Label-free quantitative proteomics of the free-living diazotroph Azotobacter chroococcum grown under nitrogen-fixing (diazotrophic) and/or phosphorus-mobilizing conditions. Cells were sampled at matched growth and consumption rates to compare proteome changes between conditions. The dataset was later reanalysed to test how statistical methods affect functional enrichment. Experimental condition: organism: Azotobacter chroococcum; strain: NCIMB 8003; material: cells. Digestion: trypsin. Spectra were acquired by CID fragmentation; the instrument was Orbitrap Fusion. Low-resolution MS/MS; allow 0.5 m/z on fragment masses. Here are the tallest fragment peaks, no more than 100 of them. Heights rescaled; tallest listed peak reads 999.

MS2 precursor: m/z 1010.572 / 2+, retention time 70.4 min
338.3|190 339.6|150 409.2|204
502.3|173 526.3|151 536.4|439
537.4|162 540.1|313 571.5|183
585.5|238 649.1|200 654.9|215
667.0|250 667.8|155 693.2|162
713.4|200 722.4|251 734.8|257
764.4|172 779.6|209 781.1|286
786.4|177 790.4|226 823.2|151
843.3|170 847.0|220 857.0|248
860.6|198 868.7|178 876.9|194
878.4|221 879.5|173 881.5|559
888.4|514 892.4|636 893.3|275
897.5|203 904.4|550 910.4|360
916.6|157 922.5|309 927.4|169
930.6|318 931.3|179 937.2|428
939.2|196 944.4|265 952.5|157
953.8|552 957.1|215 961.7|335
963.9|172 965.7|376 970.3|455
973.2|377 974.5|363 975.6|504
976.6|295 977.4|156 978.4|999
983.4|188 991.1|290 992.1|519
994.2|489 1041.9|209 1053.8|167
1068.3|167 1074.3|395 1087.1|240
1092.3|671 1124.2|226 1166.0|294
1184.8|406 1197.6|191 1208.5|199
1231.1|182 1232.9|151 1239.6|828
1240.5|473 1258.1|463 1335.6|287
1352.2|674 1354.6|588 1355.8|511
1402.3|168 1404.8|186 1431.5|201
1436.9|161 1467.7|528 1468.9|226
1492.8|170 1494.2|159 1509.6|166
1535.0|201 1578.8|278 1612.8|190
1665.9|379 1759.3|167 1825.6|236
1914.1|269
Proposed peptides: {"QLLVVIDPTQEAQPALER": "90%"}
Mods: none
Elemental formula: C89H150N24O29
Backbone bonds with an ion: 7 of 17
Peak labels: 585.5 = y5; 713.4 = y6; 1239.6 = y11; 1354.6 = y12; 1467.7 = y13; 1665.9 = y15; 878.4 = b8; 338.3 = b3-NH3; 536.4 = b5-NH3; 764.4 = b7-NH3; 860.6 = b8-H2O; 537.4 = b5-NH3 isotope; 1240.5 = y11 isotope; 1355.8 = y12 isotope